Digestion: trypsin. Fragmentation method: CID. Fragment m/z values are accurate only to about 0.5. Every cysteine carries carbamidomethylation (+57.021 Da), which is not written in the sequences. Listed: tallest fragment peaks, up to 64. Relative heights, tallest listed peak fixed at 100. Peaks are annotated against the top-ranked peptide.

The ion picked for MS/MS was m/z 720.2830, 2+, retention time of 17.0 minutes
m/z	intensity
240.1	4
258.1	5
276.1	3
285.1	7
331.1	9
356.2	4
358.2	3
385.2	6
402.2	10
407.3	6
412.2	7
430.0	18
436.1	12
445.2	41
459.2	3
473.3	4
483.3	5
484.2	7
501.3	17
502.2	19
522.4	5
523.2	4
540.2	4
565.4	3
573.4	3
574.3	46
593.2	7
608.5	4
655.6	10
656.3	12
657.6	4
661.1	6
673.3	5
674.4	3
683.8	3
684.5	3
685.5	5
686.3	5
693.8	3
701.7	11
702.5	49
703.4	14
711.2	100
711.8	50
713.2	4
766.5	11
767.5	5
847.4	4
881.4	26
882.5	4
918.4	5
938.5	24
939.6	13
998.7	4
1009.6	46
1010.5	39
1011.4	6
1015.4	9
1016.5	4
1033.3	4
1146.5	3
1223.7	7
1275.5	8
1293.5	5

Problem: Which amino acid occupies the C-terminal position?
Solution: Lysine, i.e. K.

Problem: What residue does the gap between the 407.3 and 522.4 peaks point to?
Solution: Observed difference: 115.1. Matching residue: aspartate (D). Residue mass: 115.0.

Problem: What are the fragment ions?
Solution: 276.1 (y2); 407.3 (y3); 522.4 (y4); 593.2 (y5); 881.4 (y7); 574.3 (y9 2+); 655.6 (y10 2+); 430.0 (b3); 847.4 (b6); 918.4 (b7); 1033.3 (b8); 258.1 (y2-H2O); 412.2 (b3-H2O); 1015.4 (b8-H2O); 1146.5 (b9-H2O); 1275.5 (b10-H2O); 402.2 (a3); 711.2 (p-H2O 2+); 882.5 (y7 13C); 1016.5 (b8-H2O 13C)

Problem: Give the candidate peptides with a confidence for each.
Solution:
1) EYHECQADMEK, 99%

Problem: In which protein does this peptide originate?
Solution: Phage shock protein A homolog (ydjF, P54617), residues 60 to 70.

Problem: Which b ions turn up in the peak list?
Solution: b3, b6, b7 and b8.